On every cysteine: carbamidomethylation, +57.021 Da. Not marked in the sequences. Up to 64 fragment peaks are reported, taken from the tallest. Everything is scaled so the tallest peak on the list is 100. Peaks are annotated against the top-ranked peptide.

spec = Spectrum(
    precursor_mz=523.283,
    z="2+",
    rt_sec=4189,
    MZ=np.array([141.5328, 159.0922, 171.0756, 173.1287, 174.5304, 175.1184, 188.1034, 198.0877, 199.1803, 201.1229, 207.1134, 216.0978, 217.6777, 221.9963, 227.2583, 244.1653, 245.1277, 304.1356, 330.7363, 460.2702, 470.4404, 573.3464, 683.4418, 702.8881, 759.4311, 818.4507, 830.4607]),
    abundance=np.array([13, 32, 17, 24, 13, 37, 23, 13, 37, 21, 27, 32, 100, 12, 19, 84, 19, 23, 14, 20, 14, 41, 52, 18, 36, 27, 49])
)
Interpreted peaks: 175.1184 y1 +R, 460.2702 y3 +WV, 573.3464 y4 +L, 759.4311 y5 +W, 830.4607 y6 +A, 216.0978 b2 +NT, 198.0877 b2-H2O, 188.1034 a2, 159.0922 immonium W
What it could be:
#1 NTAWLWVR, 0.99
Modifications: none
Chemical formula: C50H72N14O11
Monoisotopic mass: 1044.5505 Da
Matched intensity: 35%
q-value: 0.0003
Protein's organism: Bos taurus

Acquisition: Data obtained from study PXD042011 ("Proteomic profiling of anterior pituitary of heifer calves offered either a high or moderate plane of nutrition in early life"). Sample species: Bos taurus. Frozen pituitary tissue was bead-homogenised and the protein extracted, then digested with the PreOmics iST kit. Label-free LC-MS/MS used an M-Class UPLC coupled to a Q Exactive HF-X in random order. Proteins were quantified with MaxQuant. Sample details: material: anterior pituitary; time: 21 weeks of age. Proteolytic enzyme: trypsin. The method of fragmentation was HCD.